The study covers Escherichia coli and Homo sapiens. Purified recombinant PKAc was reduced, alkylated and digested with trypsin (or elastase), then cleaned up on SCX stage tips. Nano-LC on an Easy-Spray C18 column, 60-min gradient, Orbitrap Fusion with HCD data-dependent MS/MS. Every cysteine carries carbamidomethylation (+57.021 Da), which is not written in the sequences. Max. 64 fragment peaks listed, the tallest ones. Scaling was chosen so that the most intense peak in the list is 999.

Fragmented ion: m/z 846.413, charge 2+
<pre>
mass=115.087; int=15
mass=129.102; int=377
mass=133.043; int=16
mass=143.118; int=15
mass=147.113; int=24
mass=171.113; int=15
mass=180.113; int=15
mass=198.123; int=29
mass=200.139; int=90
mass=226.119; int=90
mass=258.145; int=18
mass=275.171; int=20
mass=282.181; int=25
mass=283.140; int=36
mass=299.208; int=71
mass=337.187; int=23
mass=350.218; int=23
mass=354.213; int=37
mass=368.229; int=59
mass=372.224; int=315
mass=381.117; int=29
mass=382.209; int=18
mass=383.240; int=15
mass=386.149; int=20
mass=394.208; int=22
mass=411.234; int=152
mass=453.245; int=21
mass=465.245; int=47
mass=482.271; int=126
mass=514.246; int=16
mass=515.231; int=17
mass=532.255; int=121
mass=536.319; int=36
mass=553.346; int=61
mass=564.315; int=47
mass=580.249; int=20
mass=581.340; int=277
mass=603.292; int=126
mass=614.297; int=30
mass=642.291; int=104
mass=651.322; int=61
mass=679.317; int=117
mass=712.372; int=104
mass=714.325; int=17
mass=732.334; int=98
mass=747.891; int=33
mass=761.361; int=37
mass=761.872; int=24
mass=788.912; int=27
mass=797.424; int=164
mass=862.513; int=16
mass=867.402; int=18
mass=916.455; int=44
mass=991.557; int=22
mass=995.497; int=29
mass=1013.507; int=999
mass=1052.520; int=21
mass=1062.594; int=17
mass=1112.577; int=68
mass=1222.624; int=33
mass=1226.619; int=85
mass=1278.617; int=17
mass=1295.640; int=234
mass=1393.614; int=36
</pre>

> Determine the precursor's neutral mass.
Applying (m/z − 1.00728) × 2 yields 1690.811 Da.

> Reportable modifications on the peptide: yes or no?
Yes. The peptide carries the following: phosphorylation on S4.

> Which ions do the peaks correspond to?
147.11 is y1 | 275.17 is y2 | 372.22 is y3 | 532.26 is y4 | 603.29 is y5 | 732.33 is y6 | 916.46 is y8 | 1013.51 is y9 | 1112.58 is y10 | 1226.62 is y11 | 1393.61 is y12 | 761.36 is y13++ | 171.11 is b2 | 299.21 is b3 | 580.25 is b5 | 679.32 is b6 | 129.10 is y1-H2O | 258.15 is y2-NH3 | 354.21 is y3-H2O | 514.25 is y4-H2O | 515.23 is y4-NH3 | 714.33 is y6-H2O | 995.50 is y9-H2O | 1295.64 is y12-H3PO4 | 712.37 is y13-H3PO4++ | 747.89 is y14-H3PO4++ | 282.18 is b3-NH3 | 368.23 is b4-H3PO4 | 482.27 is b5-H3PO4 | 581.34 is b6-H3PO4 | 862.51 is b9-H3PO4 | 991.56 is b10-H3PO4 | 1062.59 is b11-H3PO4 | 1222.62 is b12-H3PO4 | 143.12 is a2 | 651.32 is a6 | 797.42 is p-H3PO4++ | 198.12 is internal PQ-CO | 200.14 is internal AK | 226.12 is internal PQ | 381.12 is internal S(+79.97)NV | 382.21 is internal NVPA | 386.15 is internal CPQ | 642.29 is internal PALEAC | 133.04 is immonium C(cam) | 761.87 is y13++ M+1

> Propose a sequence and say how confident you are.
VAKS(+79.97)NVPALEACPQK
Match confidence: 99%
Could also be: none

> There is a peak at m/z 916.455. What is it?
The identity of the m/z 916.455 peak is y8: the last 8 residues (ALEACPQK), charge 1+.

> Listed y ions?
y1, y2, y3, y4, y5, y6, y8, y9, y10, y11, y12 and y13.

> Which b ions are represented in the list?
b2, b3, b5 and b6.

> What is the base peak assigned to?
m/z: 1013.507 | Ion: y9 | Description: the last 9 residues (PALEACPQK), charge 1+